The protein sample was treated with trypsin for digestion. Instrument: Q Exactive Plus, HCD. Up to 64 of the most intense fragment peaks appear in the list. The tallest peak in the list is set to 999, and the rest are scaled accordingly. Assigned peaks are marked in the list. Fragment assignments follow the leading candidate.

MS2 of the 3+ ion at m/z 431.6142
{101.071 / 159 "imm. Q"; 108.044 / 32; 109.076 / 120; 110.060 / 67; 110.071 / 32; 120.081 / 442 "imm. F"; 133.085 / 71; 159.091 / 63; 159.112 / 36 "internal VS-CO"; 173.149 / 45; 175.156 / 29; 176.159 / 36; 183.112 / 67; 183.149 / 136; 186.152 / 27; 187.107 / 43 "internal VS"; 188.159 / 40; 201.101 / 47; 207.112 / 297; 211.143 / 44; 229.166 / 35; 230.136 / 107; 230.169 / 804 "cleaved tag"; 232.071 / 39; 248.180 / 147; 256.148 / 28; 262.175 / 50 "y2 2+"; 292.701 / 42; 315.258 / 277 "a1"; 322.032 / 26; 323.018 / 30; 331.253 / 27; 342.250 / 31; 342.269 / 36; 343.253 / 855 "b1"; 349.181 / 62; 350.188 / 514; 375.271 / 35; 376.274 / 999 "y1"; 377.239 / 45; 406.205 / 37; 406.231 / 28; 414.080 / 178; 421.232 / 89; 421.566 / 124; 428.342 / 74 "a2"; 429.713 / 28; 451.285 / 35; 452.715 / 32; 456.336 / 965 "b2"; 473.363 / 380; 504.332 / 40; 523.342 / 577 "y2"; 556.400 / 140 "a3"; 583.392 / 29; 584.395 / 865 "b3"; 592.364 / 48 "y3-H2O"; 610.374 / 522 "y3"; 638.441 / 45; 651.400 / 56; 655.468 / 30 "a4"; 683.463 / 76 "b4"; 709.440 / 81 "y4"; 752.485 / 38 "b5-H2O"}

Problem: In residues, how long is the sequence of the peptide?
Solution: Residues: 7.

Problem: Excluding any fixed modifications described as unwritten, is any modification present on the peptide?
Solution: Yes. Present: a TMT 6/10/11-plex tag on the N-terminus and a TMT 6/10/11-plex tag on K7.

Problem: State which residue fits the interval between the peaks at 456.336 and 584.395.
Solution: Between the peaks lies a gap of 128.059, matching glutamine (Q), for which the residue mass is 128.059.

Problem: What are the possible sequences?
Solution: (tmt)-ILQVSFK(tmt)
Estimated confidence: 99%
Alternatives: none

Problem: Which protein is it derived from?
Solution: ELAV-like protein 1 (Elavl1, P70372), residues 314 to 320.

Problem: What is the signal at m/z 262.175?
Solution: m/z 262.175 is labelled y2 2+, which refers to the last 2 residues (FK), charge 2+.

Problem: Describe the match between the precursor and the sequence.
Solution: Using the theoretical m/z of 431.6163, one obtains an error of -4.8 ppm.